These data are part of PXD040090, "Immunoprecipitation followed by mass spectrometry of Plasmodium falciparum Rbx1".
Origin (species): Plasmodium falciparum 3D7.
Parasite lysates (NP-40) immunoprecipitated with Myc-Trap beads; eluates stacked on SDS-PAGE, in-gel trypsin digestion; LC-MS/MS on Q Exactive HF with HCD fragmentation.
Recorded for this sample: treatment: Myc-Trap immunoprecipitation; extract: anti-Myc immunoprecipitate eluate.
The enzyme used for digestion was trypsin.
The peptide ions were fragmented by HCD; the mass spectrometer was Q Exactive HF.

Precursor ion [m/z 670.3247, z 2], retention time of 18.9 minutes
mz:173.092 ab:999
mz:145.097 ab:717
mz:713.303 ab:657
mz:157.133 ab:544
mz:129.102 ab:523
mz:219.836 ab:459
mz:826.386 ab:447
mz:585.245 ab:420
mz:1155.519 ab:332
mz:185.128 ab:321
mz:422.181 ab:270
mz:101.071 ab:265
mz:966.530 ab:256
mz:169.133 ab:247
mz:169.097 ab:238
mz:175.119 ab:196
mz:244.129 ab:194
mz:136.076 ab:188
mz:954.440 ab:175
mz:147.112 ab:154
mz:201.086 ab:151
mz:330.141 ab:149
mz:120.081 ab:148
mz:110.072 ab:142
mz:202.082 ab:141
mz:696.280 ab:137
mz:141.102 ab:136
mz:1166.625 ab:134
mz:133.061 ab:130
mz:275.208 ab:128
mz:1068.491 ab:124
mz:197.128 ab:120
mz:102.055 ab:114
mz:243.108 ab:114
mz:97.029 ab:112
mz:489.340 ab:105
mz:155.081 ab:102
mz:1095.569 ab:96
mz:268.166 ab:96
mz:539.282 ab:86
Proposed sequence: ALSNQIQYSC(cam)R
Conf.: 99%
Close rivals: none
Molecular formula: C55H90N18O19S
Calculated monoisotopic mass: 1338.6350 Da
Intensity explained: 42%
Backbone bonds with an ion: 8 of 10
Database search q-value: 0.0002
Protein: Ring-infected erythrocyte surface antigen (PF3D7_0102200, Q8I0U6)
Taxon: Plasmodium falciparum
What each peak is:
713.30 y5
157.13 a2
826.39 y6
585.25 y4
1155.52 y9
185.13 b2
422.18 y3
101.07 immonium Q
175.12 y1
136.08 immonium Y
954.44 y7
330.14 SNQ internal
696.28 y5-NH3
1068.49 y8